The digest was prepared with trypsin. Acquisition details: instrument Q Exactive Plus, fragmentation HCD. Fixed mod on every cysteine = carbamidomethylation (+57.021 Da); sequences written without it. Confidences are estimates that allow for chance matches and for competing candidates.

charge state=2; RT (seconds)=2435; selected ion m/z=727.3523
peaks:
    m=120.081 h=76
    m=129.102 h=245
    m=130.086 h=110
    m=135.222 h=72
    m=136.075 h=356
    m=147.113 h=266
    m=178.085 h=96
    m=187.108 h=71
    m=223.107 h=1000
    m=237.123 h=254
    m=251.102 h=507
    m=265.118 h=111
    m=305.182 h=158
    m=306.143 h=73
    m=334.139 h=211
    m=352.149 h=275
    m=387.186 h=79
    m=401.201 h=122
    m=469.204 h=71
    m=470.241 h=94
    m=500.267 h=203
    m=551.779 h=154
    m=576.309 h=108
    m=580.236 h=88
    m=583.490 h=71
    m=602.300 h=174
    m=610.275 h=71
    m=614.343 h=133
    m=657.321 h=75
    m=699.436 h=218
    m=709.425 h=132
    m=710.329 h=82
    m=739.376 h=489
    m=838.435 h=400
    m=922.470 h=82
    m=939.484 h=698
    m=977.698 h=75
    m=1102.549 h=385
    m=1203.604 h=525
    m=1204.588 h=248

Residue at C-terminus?
Lysine, i.e. K.

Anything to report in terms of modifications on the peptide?
No, none.

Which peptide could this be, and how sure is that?
SYTYTVYRDGTK
Match probability: 99%

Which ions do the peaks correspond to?
223.107 a2, 939.484 y8, 1203.604 y10, 251.102 b2, 739.376 y6, 838.435 y7, 1102.549 y9, 136.075 immonium Y, 352.149 b3, 147.113 y1, 237.123 int(YT-CO), 129.102 y1-H2O, 334.139 b3-H2O, 602.300 y10++, 305.182 y3, 551.779 y9++, 265.118 int(YT), 130.086 y1-NH3, 576.309 y5, 470.241 y8++, 922.470 y8-NH3

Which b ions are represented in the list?
b2 and b3.

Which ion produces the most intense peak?
m/z: 223.107 | Ion: a2 | Description: the first 2 residues (SY), charge 1+, minus CO

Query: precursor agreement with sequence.
The m/z should be 727.3515 in theory, so the error is +1.1 ppm.

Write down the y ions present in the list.
y1, y3, y5, y6, y7, y8, y9 and y10.